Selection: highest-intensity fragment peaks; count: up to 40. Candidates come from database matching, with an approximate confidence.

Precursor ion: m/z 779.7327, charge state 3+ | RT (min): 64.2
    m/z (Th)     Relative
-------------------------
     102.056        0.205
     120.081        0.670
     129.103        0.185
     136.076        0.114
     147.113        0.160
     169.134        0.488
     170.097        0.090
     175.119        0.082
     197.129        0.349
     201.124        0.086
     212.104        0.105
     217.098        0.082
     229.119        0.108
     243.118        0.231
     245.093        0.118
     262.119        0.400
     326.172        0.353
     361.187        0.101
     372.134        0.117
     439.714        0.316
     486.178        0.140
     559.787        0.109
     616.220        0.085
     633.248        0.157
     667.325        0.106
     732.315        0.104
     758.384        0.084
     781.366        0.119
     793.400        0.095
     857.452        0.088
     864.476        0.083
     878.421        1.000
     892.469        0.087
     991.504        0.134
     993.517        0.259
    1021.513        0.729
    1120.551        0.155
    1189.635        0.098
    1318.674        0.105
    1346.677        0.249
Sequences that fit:
#1 FNVFREVEPVELPNC[+57.0215]NFVK (confidence 0.99)
Calculated monoisotopic mass: 2336.1623 Da
Error: +6.0 ppm
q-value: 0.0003
Protein match: Paraoxonase (PON1, F7DTV1)
Measured neutral mass: 2336.176 Da
Residues whose order the peaks leave open: F1-N2, F4-E6, C15-N16, F17-V18
Peak identities: 878.421 = y7+, 1021.513 = b8+, 120.081 = immonium F, 262.119 = b2+, 326.172 = VEP internal, 197.129 = y3++, 439.714 = y7++, 993.517 = a8+, 1346.677 = b11+, 102.056 = immonium E, 129.103 = y1-H2O+, 147.113 = y1+, 633.248 = PNC[+57.0215]NF internal, 1120.551 = y9+, 486.178 = PNC[+57.0215]N internal, 991.504 = y8+, 781.366 = y6+, 245.093 = b2-NH3+, 372.134 = PNC[+57.0215] internal, 559.787 = b9++, 229.119 = EV internal, 667.325 = y5+, 212.104 = PN internal, 1318.674 = a11+, 732.315 = PNC[+57.0215]NFV internal, 361.187 = b3+, 793.400 = b6+, 892.469 = b7+, 201.124 = EV-CO internal, 864.476 = a7+

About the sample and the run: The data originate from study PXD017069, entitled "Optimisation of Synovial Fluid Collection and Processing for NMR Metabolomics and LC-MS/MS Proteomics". Sample: Equus caballus. Methodological study optimising the collection and processing of equine synovial fluid for NMR metabolomics and LC-MS/MS proteomics. The proteomics part tests reproducibility of native synovial fluid digestion versus ProteoMiner bead enrichment, on-bead digestion, and the addition of a Lys-C pre-digestion step before trypsin, with replicate digests. Conditions of this sample: material: synovial fluid; digestion: Lys-C then trypsin. Protease for the digest: trypsin. Spectrometer: Q Exactive.